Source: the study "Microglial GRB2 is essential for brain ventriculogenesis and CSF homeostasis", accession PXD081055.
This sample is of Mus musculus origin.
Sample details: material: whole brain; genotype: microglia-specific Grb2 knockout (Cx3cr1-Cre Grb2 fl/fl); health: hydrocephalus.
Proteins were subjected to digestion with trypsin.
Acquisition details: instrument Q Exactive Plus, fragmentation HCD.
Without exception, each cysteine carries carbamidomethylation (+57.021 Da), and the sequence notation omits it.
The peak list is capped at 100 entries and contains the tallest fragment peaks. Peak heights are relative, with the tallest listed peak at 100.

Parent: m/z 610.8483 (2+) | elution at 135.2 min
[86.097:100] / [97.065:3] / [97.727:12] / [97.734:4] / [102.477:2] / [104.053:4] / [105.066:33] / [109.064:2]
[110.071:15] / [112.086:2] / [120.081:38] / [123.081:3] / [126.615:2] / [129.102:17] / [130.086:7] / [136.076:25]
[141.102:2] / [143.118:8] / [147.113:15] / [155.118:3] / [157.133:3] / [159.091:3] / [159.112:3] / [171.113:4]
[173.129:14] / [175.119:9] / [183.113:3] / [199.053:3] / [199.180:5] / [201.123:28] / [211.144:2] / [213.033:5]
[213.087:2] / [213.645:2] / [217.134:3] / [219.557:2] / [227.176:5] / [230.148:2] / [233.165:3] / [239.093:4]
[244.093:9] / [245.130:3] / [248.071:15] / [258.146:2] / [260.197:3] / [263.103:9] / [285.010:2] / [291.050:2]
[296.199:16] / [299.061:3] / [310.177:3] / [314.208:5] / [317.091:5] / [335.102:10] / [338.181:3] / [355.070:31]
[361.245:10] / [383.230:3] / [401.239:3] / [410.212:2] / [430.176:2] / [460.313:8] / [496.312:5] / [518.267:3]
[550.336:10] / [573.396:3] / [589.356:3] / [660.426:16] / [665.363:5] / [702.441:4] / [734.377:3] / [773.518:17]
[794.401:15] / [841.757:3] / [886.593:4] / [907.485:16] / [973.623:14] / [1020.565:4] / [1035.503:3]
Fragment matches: 147.113 = y_1 | 260.197 = y_2 | 361.245 = y_3 | 460.313 = y_4 | 573.396 = y_5 | 660.426 = y_6 | 773.518 = y_7 | 886.593 = y_8 | 973.623 = y_9 | 248.071 = b_2 | 335.102 = b_3 | 129.102 = y_1-18 | 130.086 = y_1-17 | 317.091 = b_3-18 | 430.176 = b_4-18 | 296.199 = internal SLL-18 | 314.208 = internal SLL | 401.239 = internal SLLS | 86.097 = imm(L/I)
ID: SCSLLSLVTIK
Confidence: 99%
Formula: C53H97N13O17S; Calculated mass: 1219.6846 Da; Error: -2.1 ppm; Share of listed intensity explained: 40%; Backbone bonds with an ion: 9 of 10; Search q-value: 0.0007; Protein: E3 ubiquitin-protein ligase LRSAM1 (Lrsam1, Q80ZI6); Location: 74-84; Organism: Mus musculus; Measured neutral mass: 1219.682 Da